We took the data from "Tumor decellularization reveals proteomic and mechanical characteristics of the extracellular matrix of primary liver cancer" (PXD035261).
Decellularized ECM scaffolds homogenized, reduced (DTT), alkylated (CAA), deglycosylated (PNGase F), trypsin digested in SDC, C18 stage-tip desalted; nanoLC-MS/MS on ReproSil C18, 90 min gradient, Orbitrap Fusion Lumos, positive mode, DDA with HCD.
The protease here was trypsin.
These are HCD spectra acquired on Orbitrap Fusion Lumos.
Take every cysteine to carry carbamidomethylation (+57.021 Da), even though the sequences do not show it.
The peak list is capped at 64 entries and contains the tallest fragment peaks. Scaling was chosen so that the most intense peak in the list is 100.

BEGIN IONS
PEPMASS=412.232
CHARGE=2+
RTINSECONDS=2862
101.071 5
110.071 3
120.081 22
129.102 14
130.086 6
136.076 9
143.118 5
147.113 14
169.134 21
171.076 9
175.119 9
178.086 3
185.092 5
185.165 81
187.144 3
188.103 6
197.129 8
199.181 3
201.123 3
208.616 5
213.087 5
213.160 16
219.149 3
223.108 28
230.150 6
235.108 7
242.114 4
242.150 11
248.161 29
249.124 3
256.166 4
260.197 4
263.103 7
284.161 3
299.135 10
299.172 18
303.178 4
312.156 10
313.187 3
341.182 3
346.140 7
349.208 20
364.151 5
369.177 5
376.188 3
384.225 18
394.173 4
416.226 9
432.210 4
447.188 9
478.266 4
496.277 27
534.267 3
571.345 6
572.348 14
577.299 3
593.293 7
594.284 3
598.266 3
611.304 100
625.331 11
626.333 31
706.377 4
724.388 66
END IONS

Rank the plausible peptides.
VLN[Deamidated]FTTK (confident)

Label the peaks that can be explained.
120.081 (F immonium); 129.102 (y1-H2O); 130.086 (y1-NH3); 147.113 (y1); 185.165 (a2); 213.160 (b2); 230.150 (y2-H2O); 235.108 (internal N[Deamidated]F-CO); 248.161 (y2); 249.124 (internal FT); 263.103 (internal N[Deamidated]F); 346.140 (internal N[Deamidated]FT-H2O); 349.208 (y3); 364.151 (internal N[Deamidated]FT); 376.188 (internal LN[Deamidated]F); 478.266 (y4-H2O); 496.277 (y4); 593.293 (y5-H2O); 611.304 (y5); 706.377 (y6-H2O); 724.388 (y6)

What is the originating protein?
Complement component C6 (C6, P13671), residues 322 to 328.

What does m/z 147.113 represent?
It is y1 at m/z 147.113: the last residue (K), charge 1+.

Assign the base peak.
m/z 611.304 is labelled y5, which refers to the last 5 residues (NFTTK), charge 1+.